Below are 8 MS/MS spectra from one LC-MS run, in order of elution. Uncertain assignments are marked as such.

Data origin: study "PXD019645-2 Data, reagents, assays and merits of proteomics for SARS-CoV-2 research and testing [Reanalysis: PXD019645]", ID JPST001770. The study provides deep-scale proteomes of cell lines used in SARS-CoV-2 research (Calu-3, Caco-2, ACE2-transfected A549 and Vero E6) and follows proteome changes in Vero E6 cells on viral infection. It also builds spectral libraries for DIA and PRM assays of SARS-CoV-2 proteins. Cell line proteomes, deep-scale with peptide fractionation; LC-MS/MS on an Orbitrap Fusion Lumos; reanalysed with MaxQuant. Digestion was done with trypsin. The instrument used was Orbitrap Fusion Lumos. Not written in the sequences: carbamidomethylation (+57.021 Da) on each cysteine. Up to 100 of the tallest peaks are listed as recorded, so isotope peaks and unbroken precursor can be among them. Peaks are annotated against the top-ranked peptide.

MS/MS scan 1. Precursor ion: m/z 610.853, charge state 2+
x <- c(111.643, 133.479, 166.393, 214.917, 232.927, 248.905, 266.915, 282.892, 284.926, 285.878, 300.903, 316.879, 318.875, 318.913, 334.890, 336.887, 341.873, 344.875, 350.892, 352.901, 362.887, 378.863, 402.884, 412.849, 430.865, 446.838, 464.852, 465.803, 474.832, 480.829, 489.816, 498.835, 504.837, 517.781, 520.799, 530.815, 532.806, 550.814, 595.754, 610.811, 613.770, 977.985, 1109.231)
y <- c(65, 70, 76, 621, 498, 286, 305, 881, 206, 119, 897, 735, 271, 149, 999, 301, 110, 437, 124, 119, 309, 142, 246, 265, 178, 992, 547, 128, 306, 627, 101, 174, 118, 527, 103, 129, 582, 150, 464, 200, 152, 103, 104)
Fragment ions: none made
Peptide matches: unassigned

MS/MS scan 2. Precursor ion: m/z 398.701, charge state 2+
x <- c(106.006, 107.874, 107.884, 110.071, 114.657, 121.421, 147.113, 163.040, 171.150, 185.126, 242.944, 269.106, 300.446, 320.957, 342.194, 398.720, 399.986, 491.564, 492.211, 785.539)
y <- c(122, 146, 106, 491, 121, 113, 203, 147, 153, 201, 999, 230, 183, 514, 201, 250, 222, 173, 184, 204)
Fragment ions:
ion	m/z
y1	147.113
b4	492.211
Peptide matches: {"GDYRTGK": "35%"}

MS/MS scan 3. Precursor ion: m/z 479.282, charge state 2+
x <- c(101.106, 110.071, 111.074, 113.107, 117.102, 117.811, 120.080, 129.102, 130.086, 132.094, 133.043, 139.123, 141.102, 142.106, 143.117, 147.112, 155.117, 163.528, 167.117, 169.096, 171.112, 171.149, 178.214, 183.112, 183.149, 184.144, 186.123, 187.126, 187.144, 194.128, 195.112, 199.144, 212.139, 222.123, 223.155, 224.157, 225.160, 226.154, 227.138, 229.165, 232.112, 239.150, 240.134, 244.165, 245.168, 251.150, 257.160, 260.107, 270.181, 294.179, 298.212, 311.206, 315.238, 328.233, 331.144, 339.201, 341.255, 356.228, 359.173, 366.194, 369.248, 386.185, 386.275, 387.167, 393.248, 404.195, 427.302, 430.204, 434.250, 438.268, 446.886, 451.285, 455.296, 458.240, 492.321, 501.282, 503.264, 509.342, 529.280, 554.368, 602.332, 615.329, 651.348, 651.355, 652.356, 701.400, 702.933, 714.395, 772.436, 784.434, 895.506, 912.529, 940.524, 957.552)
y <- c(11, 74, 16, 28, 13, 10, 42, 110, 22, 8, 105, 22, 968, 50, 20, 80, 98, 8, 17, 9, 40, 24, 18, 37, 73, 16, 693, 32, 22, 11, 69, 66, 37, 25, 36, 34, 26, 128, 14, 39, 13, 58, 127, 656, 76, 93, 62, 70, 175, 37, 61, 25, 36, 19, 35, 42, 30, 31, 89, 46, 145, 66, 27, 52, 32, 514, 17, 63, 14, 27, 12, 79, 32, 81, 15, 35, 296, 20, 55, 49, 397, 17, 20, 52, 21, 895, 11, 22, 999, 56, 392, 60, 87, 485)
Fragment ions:
ion	m/z
y1	147.112
y2	244.165
y3	404.195
y4	503.264
b3	270.181
b5	455.296
b6	554.368
b7	714.395
y1-H2O	129.102
y1-NH3	130.086
y2-H2O	226.154
y2-NH3	227.138
y3-H2O	386.185
y3-NH3	387.167
b5-NH3	438.268
a5	427.302
precursor	957.552
imm. K	101.106
imm. C(cam)	133.043
y2 isotope	245.168
Peptide matches: {"IVGGKVCPK": "80%"}

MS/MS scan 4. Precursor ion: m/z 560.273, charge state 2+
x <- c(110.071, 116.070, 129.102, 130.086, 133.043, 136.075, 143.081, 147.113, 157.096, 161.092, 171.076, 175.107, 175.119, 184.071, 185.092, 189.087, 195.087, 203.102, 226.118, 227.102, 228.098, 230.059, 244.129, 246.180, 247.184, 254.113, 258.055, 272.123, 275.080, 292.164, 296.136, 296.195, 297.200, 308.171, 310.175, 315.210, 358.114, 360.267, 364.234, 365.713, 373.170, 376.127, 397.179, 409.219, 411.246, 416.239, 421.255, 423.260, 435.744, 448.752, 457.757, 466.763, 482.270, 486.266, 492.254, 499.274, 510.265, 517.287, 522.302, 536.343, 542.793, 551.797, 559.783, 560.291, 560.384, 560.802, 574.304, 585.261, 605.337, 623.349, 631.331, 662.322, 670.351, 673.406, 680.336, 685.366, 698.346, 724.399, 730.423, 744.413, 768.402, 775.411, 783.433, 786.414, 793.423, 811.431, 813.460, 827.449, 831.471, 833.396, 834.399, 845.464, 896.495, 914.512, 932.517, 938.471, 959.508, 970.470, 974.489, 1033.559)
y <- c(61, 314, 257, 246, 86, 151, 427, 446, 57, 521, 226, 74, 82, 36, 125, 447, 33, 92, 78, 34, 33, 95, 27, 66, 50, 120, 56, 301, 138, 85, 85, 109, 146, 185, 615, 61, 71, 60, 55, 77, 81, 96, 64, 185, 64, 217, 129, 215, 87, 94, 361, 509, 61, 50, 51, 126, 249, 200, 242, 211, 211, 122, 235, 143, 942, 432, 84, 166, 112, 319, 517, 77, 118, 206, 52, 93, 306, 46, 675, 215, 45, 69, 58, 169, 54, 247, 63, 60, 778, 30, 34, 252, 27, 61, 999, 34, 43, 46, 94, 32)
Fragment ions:
ion	m/z
y1	175.119
y3	411.246
y4	574.304
y5	631.331
y6	744.413
y7	845.464
y8	959.508
b2	275.080
b3	376.127
y7-H2O	827.449
b2-NH3	258.055
b3-H2O	358.114
a1	133.043
imm. H	110.071
imm. Y	136.075
Peptide matches: {"CNTLGYHVR": "90%"}
Monoisotopic mass: 1118.5291 Da; Explained intensity: 11%; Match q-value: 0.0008; Residues the ladder does not order: H7-V8

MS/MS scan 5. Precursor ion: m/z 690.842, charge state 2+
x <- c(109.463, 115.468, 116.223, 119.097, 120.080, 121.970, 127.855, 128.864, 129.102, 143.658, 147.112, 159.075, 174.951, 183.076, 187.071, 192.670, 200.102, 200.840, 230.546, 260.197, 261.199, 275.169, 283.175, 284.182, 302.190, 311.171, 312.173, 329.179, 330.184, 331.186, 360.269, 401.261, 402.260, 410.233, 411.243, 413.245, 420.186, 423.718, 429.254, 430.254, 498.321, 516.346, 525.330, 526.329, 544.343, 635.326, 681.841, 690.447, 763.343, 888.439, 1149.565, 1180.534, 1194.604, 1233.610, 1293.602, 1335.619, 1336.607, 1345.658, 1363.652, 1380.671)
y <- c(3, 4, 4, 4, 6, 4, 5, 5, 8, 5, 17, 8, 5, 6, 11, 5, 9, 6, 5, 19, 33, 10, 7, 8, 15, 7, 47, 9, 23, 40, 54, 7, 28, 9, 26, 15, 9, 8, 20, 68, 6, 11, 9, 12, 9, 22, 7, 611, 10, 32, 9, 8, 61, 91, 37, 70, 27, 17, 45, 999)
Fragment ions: none made
Peptide matches: no confident match

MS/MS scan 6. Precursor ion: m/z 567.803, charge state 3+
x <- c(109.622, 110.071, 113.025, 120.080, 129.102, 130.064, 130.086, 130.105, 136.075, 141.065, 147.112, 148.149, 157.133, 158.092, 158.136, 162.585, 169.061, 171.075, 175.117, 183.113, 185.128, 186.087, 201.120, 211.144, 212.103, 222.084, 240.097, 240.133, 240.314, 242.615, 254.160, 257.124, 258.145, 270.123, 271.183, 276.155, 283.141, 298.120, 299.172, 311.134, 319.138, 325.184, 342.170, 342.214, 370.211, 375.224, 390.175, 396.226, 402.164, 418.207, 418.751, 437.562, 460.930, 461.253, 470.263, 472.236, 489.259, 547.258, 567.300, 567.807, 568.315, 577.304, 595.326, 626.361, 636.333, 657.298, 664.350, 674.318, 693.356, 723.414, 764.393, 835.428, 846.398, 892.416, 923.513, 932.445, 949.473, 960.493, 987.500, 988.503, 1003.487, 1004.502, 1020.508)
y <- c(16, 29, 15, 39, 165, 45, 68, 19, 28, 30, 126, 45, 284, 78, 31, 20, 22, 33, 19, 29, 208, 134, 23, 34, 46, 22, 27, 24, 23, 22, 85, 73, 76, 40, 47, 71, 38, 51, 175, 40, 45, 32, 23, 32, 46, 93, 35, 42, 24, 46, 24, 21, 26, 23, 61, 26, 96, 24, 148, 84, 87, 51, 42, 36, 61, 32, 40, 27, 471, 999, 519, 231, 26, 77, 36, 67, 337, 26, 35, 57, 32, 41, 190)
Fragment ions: none made
Peptide matches: no peptide assigned

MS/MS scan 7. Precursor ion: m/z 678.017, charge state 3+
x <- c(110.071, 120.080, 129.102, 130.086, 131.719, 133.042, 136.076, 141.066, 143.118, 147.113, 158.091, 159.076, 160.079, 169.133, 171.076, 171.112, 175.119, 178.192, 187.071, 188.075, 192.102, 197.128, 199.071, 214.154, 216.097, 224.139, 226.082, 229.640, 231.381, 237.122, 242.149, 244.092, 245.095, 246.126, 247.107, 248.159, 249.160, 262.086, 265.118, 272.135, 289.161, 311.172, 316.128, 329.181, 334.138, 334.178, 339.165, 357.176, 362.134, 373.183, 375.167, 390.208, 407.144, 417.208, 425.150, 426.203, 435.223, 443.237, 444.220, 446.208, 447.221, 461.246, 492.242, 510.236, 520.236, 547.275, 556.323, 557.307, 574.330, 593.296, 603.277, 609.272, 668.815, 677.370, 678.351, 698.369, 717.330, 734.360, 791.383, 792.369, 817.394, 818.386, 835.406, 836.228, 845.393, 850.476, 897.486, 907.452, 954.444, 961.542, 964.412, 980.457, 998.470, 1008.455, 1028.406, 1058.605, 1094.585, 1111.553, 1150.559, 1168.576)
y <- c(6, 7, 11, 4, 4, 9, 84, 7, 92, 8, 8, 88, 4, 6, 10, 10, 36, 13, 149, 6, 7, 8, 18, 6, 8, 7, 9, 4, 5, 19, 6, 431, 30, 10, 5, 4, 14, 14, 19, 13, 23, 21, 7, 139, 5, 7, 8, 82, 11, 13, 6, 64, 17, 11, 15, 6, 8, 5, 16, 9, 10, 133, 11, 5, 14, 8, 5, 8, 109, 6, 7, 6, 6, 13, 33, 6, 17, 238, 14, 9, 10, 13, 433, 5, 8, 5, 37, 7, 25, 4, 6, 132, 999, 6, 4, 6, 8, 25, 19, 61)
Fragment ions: none made
Peptide matches: none found

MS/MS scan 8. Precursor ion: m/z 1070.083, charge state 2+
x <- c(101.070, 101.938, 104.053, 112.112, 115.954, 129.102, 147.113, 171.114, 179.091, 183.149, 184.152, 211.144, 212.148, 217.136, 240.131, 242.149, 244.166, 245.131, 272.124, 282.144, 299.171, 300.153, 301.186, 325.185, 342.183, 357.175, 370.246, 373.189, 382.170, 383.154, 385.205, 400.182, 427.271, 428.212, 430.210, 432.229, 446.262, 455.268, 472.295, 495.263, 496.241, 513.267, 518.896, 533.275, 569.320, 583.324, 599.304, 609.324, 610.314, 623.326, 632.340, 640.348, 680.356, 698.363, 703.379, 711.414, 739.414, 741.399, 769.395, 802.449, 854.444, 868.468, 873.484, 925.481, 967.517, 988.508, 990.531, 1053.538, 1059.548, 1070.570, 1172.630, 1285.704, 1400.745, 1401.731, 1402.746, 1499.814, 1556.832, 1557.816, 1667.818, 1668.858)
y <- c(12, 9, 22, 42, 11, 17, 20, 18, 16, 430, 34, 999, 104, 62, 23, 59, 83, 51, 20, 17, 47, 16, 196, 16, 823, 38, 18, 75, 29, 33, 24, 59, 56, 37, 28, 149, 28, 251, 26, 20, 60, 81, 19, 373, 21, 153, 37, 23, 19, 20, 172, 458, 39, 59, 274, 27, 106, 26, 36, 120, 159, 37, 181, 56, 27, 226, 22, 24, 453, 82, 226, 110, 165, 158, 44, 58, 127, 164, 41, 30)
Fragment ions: none made
Peptide matches: unidentified